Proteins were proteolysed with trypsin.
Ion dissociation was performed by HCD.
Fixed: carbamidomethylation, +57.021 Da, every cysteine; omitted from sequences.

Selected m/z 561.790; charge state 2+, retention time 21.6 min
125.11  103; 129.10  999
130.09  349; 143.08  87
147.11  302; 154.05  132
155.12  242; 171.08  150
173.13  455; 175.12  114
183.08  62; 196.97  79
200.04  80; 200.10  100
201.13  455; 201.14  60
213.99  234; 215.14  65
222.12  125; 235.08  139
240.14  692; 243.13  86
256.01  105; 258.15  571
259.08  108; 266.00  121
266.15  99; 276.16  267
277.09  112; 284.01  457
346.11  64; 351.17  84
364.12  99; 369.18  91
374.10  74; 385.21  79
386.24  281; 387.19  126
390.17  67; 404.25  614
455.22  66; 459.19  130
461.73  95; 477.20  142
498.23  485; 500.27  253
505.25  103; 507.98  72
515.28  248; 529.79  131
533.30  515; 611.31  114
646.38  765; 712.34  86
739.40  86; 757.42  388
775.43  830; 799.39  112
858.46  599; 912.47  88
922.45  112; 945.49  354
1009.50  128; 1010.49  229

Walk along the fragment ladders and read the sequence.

Precursor m/z 561.790 at 2+ works out to 1121.565 Da neutral mass.

We read the y series from the C-terminus, starting from water plus a proton (19.018):
y1 147.11: +128.09 = K
y2 276.16: +129.05 = E
y3 404.25: +128.09 = K
y4 533.30: +129.05 = E
y5 646.38: +113.08 = L/I
y6 775.43: +129.05 = E
y7 922.45: +147.02 = M(+15.99)
y8 1009.50: +87.05 = S
From the end of the y ladder to the whole peptide (MH+): 113.07 = L/I

Reading from the N-terminal end, the b series starts at a proton (1.007):
b2 201.13: +200.12 = a gap, perhaps L/I + S, or T + V
b4 477.20: +276.07 = a gap, perhaps E + M(+15.99)

Answer: the peptide is LSM[Oxidation]EIEKEK, with calculated mass 1121.564 Da. Caveat: nothing in these steps tells L from I.

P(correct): 0.99
Ions assigned:
y1-H2O: 129.10
y6: 775.43
y5: 646.38
y3: 404.25
y7-CH4SO: 858.46
y2-H2O: 258.15
y4: 533.30
b2: 201.13
a2: 173.13
y6-H2O: 757.42
y8-CH4SO: 945.49
y1-NH3: 130.09
y1: 147.11
y3-H2O: 386.24
y2: 276.16
internal EIEK: 500.27
y4-H2O: 515.28
b4: 477.20
internal SM[Oxidation]: 235.08
precursor-CH4SO(2+): 529.79
b4-H2O: 459.19
y8: 1009.50
internal EKE: 387.19
internal M[Oxidation]E: 277.09
y7: 922.45
internal M[Oxidation]E-H2O: 259.08
y8(2+): 505.25
internal SM[Oxidation]E: 364.12
y7(2+): 461.73
internal EKE-H2O: 369.18
b8-CH4SO: 912.47
internal EI: 243.13
internal EI-CO: 215.14
internal SM[Oxidation]E-H2O: 346.11